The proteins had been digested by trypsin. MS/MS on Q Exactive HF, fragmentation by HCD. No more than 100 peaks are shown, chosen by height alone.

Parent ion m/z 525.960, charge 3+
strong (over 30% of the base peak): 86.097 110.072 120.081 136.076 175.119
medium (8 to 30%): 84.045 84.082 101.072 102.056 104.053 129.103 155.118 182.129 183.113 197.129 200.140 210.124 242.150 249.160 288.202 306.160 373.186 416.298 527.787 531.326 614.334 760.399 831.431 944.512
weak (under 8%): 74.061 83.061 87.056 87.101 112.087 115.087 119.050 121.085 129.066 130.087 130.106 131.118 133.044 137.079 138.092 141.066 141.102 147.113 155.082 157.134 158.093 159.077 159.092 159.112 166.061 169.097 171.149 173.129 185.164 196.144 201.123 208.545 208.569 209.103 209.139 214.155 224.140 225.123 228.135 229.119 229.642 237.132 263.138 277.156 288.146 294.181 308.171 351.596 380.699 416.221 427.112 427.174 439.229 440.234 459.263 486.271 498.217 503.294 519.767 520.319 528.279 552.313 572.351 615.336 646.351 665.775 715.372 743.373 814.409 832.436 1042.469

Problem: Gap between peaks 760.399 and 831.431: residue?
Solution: Gap 71.032: alanine (A), residue mass 71.037.

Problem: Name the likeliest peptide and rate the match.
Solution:
  QVYIQLANDDKIR (confident)

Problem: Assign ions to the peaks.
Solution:
84.045  imm(Q-NH3)
84.082  imm(K-NH3)
86.097  imm(L/I)
87.056  imm(N)
87.101  imm(L/I) isotope
101.072  a1
112.087  imm(R-NH3)
136.076  imm(Y)
137.079  imm(Y) isotope
158.093  y1-NH3
175.119  y1
200.140  a2
210.124  b2-H2O
214.155  internal IQ-CO
228.135  b2
242.150  internal IQ
249.160  internal YI-CO
263.138  internal VY
277.156  internal YI
288.202  y2
373.186  b3-H2O
380.699  y6^2
416.221  y7^2
416.298  y3
486.271  b4-H2O
527.787  y9-H2O^2
528.279  y9-NH3^2
531.326  y4
614.334  b5-H2O
615.336  b5-H2O isotope
646.351  y5
743.373  y6-NH3
760.399  y6
814.409  y7-NH3
831.431  y7
832.436  y7 isotope
944.512  y8

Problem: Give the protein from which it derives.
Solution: Transcription factor A, mitochondrial (TFAM, A0ABI7ZCS7), residues 239 to 251.